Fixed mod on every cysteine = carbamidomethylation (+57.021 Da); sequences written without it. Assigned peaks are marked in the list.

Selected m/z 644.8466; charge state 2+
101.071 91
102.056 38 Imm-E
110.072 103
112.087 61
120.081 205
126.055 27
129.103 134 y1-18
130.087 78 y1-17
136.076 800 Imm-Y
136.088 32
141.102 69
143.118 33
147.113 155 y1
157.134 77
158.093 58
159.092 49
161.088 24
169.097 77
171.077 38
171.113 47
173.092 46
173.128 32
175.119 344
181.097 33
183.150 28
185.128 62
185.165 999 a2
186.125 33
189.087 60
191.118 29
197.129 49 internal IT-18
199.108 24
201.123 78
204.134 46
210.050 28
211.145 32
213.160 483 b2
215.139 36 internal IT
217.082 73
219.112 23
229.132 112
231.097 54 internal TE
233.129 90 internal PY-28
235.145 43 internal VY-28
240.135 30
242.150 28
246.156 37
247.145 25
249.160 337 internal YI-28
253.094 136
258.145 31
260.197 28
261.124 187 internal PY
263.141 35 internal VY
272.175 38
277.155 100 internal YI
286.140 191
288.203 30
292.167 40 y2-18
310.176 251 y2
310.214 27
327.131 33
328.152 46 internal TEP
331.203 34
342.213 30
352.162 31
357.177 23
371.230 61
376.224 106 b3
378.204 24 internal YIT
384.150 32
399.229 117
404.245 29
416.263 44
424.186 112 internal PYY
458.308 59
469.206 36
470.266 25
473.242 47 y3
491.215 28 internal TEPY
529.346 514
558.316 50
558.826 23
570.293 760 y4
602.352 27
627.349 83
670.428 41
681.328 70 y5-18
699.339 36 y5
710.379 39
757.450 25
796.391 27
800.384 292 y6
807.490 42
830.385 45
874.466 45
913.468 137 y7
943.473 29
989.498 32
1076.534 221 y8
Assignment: LVYITEPYYK
Probability correct: 0.99
Other contenders: n/a
Chemical formula: C64H93N11O17 | Monoisotopic mass: 1287.6751 Da | Precursor error: +2.8 ppm | Protein: Probable 5-hydroxyisourate hydrolase R09H10.3 (R09H10.3, Q21882) | Location: 85-94 | Organism: Caenorhabditis elegans | Order taken from the database: L1-V2

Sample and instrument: Species in the dataset: Caenorhabditis elegans and Homo sapiens. enzyme=trypsin. The peptide ions were fragmented by HCD; the mass spectrometer was Q Exactive HF.